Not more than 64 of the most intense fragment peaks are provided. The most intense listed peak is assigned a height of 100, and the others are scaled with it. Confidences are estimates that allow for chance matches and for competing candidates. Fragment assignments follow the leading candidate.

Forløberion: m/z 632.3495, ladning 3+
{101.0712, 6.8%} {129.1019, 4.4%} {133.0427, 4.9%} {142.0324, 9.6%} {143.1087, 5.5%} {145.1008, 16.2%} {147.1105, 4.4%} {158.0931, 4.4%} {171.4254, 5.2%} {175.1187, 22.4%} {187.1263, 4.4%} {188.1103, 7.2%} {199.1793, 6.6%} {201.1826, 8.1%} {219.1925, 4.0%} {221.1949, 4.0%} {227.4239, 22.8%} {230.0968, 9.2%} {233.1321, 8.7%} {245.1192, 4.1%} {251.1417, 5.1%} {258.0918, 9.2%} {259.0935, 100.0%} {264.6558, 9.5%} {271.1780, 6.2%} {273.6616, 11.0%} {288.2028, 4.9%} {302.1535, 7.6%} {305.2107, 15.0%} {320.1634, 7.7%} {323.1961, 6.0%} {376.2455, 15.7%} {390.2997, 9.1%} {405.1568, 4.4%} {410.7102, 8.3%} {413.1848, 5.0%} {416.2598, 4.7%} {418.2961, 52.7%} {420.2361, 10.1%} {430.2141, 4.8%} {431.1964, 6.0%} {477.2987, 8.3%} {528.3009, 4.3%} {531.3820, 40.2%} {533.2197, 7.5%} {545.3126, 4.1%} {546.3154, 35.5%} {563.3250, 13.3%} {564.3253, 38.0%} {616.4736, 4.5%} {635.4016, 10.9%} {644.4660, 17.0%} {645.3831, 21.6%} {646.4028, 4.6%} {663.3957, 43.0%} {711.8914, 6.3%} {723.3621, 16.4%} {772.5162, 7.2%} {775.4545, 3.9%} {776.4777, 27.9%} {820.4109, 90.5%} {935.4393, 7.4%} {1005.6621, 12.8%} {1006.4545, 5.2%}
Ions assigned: 101.0712 Imm-Q; 133.0427 Imm-C(cam); 158.0931 y1-NH3; 175.1187 y1; 230.0968 int PC[Carbamidomethyl]-CO; 258.0918 int PC[Carbamidomethyl]; 271.1780 y2-NH3; 288.2028 y2; 305.2107 whole tag; 376.2455 b1; 405.1568 int PC[Carbamidomethyl]F; 410.7102 y6++; 416.2598 y3; 477.2987 b2; 533.2197 int PC[Carbamidomethyl]FQ; 546.3154 b3-H2O; 563.3250 y4; 564.3253 b3; 635.4016 a4; 645.3831 b4-H2O; 663.3957 b4; 723.3621 y5; 776.4777 b5; 820.4109 y6; 935.4393 y7
Sequence: [iTRAQ8plex]-ATSVLLADPC[Carbamidomethyl]FQLR [0.99]
PTMs: an iTRAQ 8-plex tag on the N-terminus and carbamidomethylation on C10
Formula: C77[13C]7H139N22[15N]O24S
Precursor error: -1.2 ppm
Backbone bonds with an ion: 12 of 13
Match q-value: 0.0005
From protein: E3 ubiquitin-protein ligase RNF123 (RNF123, A0A8C2Y492)
Observed mass: 1894.027 Da

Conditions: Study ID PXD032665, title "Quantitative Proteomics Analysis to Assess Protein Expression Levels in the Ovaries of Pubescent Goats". The sample was sourced from Capra hircus. Sample details: strain: Anhui white goat; material: ovary; itraq mix: prepubertal and pubertal ovaries. Proteins were proteolysed with trypsin. MS/MS acquired on Q Exactive HF.